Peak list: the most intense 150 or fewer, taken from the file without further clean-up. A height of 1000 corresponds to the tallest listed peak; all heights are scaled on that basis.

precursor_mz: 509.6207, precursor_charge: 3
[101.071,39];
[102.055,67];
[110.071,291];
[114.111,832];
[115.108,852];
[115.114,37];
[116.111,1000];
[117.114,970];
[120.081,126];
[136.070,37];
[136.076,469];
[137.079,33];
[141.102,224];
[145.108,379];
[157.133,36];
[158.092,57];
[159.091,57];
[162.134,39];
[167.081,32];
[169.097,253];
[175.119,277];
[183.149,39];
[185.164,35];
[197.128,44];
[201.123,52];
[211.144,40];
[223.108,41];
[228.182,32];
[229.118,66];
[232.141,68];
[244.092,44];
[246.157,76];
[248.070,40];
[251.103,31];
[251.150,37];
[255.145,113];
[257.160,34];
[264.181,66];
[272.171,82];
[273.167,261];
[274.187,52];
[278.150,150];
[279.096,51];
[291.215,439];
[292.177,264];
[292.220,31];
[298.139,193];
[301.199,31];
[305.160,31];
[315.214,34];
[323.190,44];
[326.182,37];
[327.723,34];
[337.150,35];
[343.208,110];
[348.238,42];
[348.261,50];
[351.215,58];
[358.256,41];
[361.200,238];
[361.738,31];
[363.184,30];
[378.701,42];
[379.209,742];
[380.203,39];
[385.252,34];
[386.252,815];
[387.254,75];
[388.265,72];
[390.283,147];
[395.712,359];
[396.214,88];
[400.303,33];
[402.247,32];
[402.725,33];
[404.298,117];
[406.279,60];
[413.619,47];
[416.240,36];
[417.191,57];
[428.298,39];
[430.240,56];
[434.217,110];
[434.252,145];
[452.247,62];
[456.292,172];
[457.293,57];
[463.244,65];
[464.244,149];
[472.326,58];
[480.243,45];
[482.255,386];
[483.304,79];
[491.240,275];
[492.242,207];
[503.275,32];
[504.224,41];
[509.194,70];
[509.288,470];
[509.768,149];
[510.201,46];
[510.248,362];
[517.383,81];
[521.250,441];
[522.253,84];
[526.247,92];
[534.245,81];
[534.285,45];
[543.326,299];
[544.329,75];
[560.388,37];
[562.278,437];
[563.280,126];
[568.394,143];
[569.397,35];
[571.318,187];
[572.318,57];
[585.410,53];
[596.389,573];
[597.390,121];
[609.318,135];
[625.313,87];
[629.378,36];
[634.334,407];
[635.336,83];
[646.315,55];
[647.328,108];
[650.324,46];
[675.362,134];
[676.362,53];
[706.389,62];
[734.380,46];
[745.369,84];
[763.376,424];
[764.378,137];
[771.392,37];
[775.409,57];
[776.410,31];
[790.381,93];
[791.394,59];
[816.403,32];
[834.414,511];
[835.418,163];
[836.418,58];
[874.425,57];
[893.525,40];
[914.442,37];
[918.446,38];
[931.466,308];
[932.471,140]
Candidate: [iTRAQ4plex]-QLPIPAELSC[Carbamidomethyl]VR
Match confidence: near certain, 99%
Share of listed intensity explained: 46% | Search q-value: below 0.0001 | From protein: Chloride intracellular channel protein 3 (Clic3, Q9D7P7) | Protein's organism: Mus musculus | Neutral mass: 1525.840 Da | Order taken from the database: none
Ions assigned: imm. Q at 101.071; imm. E at 102.055; tag reporter at 114.111; tag reporter at 115.108; tag reporter at 115.114; tag reporter at 116.111; tag reporter at 117.114; cleaved tag at 145.108; y1-NH3 at 158.092; y1 at 175.119; y2-NH3 at 257.160; b1 at 273.167; y2 at 274.187; PAE internal at 298.139; a2 at 358.256; b2 at 386.252; b2 isotope at 387.254; y3-NH3 at 417.191; y3 at 434.217; b3 at 483.304; y4-NH3 at 504.224; y4 at 521.250; y4 isotope at 522.253; a4 at 568.394; a4 isotope at 569.397; b4 at 596.389; b4 isotope at 597.390; y5 at 634.334; y5 isotope at 635.336; y6-H2O at 745.369; y6 at 763.376; y6 isotope at 764.378; y7-H2O at 816.403; y7 at 834.414; y7 isotope at 835.418; y7 2nd isotope at 836.418; b7 at 893.525; y8-NH3 at 914.442; y8 at 931.466; y8 isotope at 932.471

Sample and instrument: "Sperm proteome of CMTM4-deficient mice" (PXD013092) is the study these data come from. Sample: Mus musculus. The sample: material: sperm; itraq mix: Cmtm4 knockout and wild type. The protease here was trypsin. Recorded on Q Exactive.